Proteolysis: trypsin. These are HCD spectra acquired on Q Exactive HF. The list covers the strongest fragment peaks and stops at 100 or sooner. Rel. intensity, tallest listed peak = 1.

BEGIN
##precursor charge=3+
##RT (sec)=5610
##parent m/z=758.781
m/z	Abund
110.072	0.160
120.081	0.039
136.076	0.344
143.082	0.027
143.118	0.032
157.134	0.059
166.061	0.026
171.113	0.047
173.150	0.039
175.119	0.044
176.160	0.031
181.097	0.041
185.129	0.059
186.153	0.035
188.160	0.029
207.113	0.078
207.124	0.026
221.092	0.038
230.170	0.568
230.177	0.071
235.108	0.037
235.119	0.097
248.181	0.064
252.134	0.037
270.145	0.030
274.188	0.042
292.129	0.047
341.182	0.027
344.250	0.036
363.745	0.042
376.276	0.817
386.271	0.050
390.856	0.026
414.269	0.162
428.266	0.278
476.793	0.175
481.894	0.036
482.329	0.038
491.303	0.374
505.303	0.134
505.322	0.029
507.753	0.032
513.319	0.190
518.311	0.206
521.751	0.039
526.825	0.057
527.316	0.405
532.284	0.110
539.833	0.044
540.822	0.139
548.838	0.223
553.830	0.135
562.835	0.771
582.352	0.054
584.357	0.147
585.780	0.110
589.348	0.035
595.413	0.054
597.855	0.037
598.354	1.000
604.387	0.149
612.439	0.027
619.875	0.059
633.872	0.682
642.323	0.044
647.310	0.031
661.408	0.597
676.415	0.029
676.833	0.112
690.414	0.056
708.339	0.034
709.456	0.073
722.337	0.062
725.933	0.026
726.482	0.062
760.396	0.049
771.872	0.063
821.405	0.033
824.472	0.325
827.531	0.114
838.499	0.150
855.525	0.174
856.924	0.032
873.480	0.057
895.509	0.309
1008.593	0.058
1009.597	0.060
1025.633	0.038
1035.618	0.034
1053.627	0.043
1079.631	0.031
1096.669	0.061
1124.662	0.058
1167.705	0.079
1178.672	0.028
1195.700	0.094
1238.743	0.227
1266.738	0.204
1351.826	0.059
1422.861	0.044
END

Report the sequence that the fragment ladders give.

The precursor ion (m/z 758.781, charge 3+) has a neutral mass of 2273.321 Da.

Series: y; read from: C-terminus; start: water plus a proton (19.018):
y1 376.276: +357.258 = K(+229.16)
y2 491.303: +115.027 = D
y3 604.387: +113.084 = L/I
y4 661.408: +57.021 = G
y5 824.472: +163.064 = Y
y6 895.509: +71.037 = A
y7 1008.593: +113.084 = L/I
y8 1079.631: +71.038 = A
MH+ - last y ion: 1194.70 = residues left unassigned

From the N-terminus, the b series, with one proton (1.007) as its origin:
b1 386.271: +385.264 = R with the terminal +229.16
b3 612.439: +226.168 = a gap consistent with L/I + L/I
b4 726.482: +114.043 = N
b5 855.525: +129.043 = E
b7 1053.627: +198.102 = a gap consistent with P + T
b8 1124.662: +71.035 = A
b9 1195.700: +71.038 = A
b10 1266.738: +71.038 = A

The steps fix (+229.16)-R[gap 226.168]NE[gap 198.102]AAALAYGLDK(+229.16), where a mass stands for residues that they leave open. L is written for L/I.

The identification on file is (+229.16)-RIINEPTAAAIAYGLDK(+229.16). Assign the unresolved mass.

Gap 226.168 -> II (226.168)
Gap 198.102 -> PT (198.100)
Calculated mass 2273.315 Da; observed 2273.321 Da.

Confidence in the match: 0.99
Assignments: [(598.354, "b9^2"), (376.276, "y1"), (562.835, "b8^2"), (633.872, "b10^2"), (661.408, "y4"), (230.170, "whole tag"), (527.316, "b7^2"), (491.303, "y2"), (136.076, "immonium Y"), (824.472, "y5"), (895.509, "y6"), (428.266, "b5^2"), (1238.743, "a10"), (518.311, "b7-H2O^2"), (1266.738, "b10"), (476.793, "b6^2"), (855.525, "b5"), (838.499, "b5-NH3"), (604.387, "y3"), (553.830, "b8-H2O^2"), (827.531, "a5"), (1195.700, "b9"), (1167.705, "a9"), (207.113, "internal AY-CO"), (709.456, "b4-NH3"), (726.482, "b4"), (1096.669, "a8"), (1009.597, "y7 M+1"), (185.129, "internal AI"), (157.134, "internal AI-CO"), (1124.662, "b8"), (1008.593, "y7"), (690.414, "b11^2"), (595.413, "b3-NH3"), (386.271, "b1"), (292.129, "internal AYG"), (171.113, "internal GL"), (1053.627, "b7"), (363.745, "b4^2"), (482.329, "b2-NH3"), (221.092, "internal YG"), (1025.633, "a7"), (235.108, "internal AY"), (252.134, "internal PTA-H2O"), (589.348, "b9-H2O^2"), (1035.618, "b7-H2O"), (143.118, "internal GL-CO"), (1079.631, "y8"), (270.145, "internal PTA"), (1178.672, "b9-NH3"), (143.082, "internal AA"), (341.182, "internal PTAA"), (612.439, "b3"), (725.933, "b12^2")]